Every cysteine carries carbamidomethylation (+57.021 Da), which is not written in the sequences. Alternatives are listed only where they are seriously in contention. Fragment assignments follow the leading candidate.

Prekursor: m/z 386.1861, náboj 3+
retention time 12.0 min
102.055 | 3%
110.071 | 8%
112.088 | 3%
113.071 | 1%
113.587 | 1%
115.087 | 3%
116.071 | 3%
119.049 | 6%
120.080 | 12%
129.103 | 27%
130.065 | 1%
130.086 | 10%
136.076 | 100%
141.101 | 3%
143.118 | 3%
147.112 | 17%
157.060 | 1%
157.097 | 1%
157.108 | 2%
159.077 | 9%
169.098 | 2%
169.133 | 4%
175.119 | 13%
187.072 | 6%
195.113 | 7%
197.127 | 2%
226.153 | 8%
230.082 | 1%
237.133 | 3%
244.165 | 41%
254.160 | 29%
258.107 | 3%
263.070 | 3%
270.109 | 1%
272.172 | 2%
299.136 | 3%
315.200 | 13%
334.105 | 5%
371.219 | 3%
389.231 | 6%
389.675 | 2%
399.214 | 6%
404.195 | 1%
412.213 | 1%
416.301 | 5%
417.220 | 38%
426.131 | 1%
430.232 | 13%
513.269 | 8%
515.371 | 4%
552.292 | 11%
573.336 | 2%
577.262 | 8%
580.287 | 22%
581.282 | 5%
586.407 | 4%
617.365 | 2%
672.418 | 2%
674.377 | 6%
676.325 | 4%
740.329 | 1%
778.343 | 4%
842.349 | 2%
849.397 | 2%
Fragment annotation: y1 +K 147.112, y2 +P 244.165, y3 +A 315.200, y4 +D 430.232, y5 +M[+15.9949] 577.262, y6 +Y 740.329, b2 +RP 254.160, b3 +Y 417.220, b4 +Y 580.287, b6 +M[+15.9949]D 842.349, y1-18 129.103, y1-17 130.086, y2-18 226.153, y4-18 412.213, y6-64 676.325, b2-17 237.133, b3-18 399.214, a3 389.231, a4 552.292, internal AP-28 141.101, internal DA-28 159.077, internal AP 169.098, internal DA 187.072, internal M[+15.9949]D 263.070, internal M[+15.9949]DA 334.105, internal YM[+15.9949]D 426.131, imm(R-17) 112.088, imm(Y) 136.076
Best match: RPYYM[+15.9949]DAPK (99%)
Molecular formula: C52H77N13O15S; Calculated monoisotopic mass: 1155.5383 Da; Share of listed intensity explained: 75%; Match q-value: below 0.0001; Measured neutral mass: 1155.536 Da

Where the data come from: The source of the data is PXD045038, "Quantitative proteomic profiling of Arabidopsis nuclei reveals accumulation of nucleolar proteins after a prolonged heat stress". Material from Arabidopsis thaliana was analysed. Experimental condition: strain: Col-0; material: seedling nuclei; time: 15-day-old seedlings; medium: MS medium with 1% sucrose; extract: nuclear protein extract. The digesting enzyme was trypsin. Mass spectrometer: Q Exactive Plus.